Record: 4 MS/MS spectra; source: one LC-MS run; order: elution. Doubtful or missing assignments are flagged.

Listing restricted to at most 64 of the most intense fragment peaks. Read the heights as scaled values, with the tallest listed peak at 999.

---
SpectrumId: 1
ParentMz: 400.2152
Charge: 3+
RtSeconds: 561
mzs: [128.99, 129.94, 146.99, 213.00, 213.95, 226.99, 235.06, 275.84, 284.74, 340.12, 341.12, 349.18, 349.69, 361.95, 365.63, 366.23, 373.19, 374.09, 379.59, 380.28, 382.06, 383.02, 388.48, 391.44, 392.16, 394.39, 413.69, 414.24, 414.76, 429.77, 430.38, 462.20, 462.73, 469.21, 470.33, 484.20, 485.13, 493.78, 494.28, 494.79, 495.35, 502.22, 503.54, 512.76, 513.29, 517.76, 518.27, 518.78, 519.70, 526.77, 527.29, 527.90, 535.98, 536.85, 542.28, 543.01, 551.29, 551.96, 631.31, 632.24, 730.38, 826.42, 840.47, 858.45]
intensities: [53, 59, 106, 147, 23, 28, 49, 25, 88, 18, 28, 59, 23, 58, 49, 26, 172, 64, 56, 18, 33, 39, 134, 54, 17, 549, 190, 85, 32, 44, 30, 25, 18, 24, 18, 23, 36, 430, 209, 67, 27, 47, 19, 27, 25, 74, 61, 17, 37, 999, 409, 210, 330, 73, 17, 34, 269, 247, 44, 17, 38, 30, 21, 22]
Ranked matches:
1) SFVAYEELIK (45%)
Observed mass: 1197.624 Da
Fragment matches: y1 146.99 | b2 235.06 | b5^2+ 284.74 | b6^2+ 349.18 | y3 373.19 | precursor-H2O^3+ 394.39 | b7^2+ 413.69 | y4 502.22 | b9^2+ 526.77 | y5 631.31 | y5 isotope 632.24 | b7 826.42

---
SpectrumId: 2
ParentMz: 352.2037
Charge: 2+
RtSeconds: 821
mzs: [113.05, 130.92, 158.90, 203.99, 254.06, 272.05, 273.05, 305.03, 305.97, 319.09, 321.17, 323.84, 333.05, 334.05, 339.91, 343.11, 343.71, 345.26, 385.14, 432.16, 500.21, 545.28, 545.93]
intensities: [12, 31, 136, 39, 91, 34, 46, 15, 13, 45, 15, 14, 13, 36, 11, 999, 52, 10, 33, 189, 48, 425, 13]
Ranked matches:
1) ASIDKGL (30%)
Observed mass: 702.393 Da
Fragment matches: a2 130.92 | b2 158.90 | b3-H2O 254.06 | b3 272.05 | y5^2+ 273.05 | precursor-H2O^2+ 343.11 | y4 432.16 | y5 545.28

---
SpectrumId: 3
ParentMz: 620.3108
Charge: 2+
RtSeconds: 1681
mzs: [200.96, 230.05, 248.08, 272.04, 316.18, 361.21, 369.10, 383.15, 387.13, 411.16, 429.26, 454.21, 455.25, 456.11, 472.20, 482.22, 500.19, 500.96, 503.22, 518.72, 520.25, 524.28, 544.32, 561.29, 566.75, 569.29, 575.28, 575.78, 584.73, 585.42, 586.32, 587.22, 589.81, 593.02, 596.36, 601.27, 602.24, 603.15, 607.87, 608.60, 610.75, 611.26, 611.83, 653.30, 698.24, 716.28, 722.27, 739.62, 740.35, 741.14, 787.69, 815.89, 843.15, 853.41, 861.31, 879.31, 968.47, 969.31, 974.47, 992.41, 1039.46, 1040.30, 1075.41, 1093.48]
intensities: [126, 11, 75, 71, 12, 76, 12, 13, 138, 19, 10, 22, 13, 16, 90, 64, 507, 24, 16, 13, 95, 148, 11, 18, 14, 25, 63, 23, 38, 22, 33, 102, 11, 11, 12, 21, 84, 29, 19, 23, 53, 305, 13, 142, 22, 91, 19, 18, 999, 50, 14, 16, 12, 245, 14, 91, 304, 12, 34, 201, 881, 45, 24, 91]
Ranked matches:
1) DLTGELEYATK (35%)
Observed mass: 1238.607 Da
Fragment matches: a2 200.96 | y2 248.08 | b4 387.13 | y4 482.22 | a6 601.27 | b7-H2O 740.35 | y7 853.41 | b9-H2O 974.47 | b9 992.41 | b10-H2O 1075.41 | b10 1093.48

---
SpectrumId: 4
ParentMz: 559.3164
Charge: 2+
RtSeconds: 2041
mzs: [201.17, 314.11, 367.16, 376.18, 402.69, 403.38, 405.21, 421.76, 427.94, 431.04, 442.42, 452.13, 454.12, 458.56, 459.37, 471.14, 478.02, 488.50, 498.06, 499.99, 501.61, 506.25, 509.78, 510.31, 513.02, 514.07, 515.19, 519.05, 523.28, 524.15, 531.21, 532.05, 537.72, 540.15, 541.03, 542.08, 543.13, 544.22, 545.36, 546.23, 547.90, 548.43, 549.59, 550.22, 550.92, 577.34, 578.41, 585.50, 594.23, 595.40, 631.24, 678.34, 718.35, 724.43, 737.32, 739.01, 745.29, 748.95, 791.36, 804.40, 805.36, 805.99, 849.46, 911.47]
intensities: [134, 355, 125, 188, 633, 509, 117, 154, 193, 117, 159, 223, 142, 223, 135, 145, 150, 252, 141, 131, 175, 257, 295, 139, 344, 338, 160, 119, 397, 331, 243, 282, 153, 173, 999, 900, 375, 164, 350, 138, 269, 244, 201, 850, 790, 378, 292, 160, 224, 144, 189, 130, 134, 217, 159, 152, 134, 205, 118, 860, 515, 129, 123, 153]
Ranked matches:
1) YYIHRIPR (25%)
Observed mass: 1116.618 Da
Fragment matches: y3-H2O or b5^2+ 367.16 | y7^2+ 478.02 | precursor-H2O^2+ 550.22 | b4 577.34 | y5 678.34 | y6 791.36

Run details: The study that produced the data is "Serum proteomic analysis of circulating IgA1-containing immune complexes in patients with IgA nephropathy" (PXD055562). Sample origin: Homo sapiens. Experimental condition: material: blood serum; extract: monomeric IgA1 fraction. Protein digestion was performed with trypsin. MS used: LTQ Orbitrap Velos. MS2 resolution: low (0.5 m/z tolerance).